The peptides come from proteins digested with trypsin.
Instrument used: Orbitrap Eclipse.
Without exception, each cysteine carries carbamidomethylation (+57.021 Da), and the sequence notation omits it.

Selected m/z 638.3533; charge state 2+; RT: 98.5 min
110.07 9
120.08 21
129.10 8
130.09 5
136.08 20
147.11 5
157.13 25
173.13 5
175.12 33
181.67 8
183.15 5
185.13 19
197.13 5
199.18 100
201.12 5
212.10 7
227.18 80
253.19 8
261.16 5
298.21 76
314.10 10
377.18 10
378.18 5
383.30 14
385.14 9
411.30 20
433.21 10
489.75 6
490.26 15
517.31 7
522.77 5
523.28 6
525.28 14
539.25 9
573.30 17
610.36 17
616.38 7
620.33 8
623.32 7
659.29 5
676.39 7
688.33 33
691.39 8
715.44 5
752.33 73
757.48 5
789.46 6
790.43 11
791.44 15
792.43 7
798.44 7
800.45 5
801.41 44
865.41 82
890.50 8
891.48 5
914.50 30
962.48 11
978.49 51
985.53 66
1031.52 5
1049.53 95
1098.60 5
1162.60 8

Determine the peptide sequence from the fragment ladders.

The neutral mass calculated from the precursor m/z 638.3533 and charge 2+ is 1274.692 Da.

Take water plus a proton (19.018) as the start and read the y series from the C-terminus:
y1 175.12: +156.10 = R
y3 377.18: +202.06 = a gap that could be A + M, or D + S
y4 490.26: +113.08 = L/I
y6 752.33: +262.07 = a gap that could be D + M(+15.99), or M + M
y7 865.41: +113.08 = L/I
y8 978.49: +113.08 = L/I
y9 1049.53: +71.04 = A
y10 1162.60: +113.07 = L/I
MH+ exceeds the last y ion by 113.10, corresponding to L/I

Here is the b series, read from the N-terminus and starting from a proton (1.007):
b2 227.18: +226.17 = a gap consistent with L/I + L/I
b3 298.21: +71.03 = A
b4 411.30: +113.09 = L/I

Sequence with mass gaps: LLALL(262.07 Da)L(202.06 Da)R. Each L may be isoleucine.

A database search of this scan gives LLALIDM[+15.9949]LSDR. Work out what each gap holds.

The gap of 262.07 is DM[+15.9949], calculated 262.062.
The gap of 202.06 is SD, calculated 202.059.
Whole peptide: calculated 1274.690 Da, measured 1274.692.

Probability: 99%
Interpreted peaks: 175.12 y1+ +R; 377.18 y3+ +SD; 490.26 y4+ +L; 752.33 y6+ +DM[+15.9949]; 865.41 y7+ +I; 433.21 y7++; 978.49 y8+ +L; 489.75 y8++; 1049.53 y9+ +A; 1162.60 y10+ +L; 227.18 b2+ +LL; 298.21 b3+ +A; 411.30 b4+ +L; 688.33 y6-CH4SO+; 801.41 y7-CH4SO+; 914.50 y8-CH4SO+; 985.53 y9-CH4SO+; 1031.52 y9-H2O+; 573.30 y10-NH3++; 199.18 a2+; 383.30 a4+; 157.13 internal-LA-CO; 173.13 internal-LS-CO; 185.13 internal-LA; 201.12 internal-LS
Likely interfering peptide: RHDTLPPIAQAVVVAATR, charge 3, m/z 639.03; its peaks: 517.31 y5+; 616.38 y6+; 623.32 b5+; 715.44 y7+